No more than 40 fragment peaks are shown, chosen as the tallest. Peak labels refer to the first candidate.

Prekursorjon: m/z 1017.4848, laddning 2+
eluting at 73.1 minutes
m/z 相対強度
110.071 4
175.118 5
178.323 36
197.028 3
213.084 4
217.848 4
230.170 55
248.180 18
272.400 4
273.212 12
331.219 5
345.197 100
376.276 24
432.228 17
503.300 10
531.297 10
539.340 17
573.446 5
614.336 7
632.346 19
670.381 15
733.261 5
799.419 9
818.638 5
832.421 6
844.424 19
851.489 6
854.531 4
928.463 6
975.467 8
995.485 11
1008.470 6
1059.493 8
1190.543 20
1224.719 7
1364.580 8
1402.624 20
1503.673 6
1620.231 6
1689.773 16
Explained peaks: y1 = 376.276, y2 = 539.340, y3 = 670.381, y4 = 799.419, y5 = 928.463, y7 = 1190.543, y9 = 1402.624, y10 = 1503.673, y12 = 1689.773, b1 = 345.197, b2 = 432.228, b3 = 531.297, b4 = 632.346, b6 = 844.424, b7 = 975.467, b10 = 1364.580, b4-H2O = 614.336, a3 = 503.300, parent-H2O 2+ = 1008.470, tag ion = 230.170
Suggested sequence: [+229.1629]-N[+0.9840]SVTPDMMEEMYK[+229.1629] - 99%
Mods: a TMT 6/10/11-plex tag on the N-terminus, deamidation on N1 and a TMT 6/10/11-plex tag on K13
Chemical formula: C81[13C]8H142N16[15N]2O29S3
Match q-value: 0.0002
Species: Homo sapiens
Observed mass: 2032.955 Da
Order not fixed by the main ion series: P5-D6

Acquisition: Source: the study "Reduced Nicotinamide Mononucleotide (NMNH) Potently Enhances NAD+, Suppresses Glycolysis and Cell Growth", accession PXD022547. The sample is from Homo sapiens. Experimental condition: material: cultured cells. Digestion: trypsin. Measured on Orbitrap Fusion Lumos (HCD).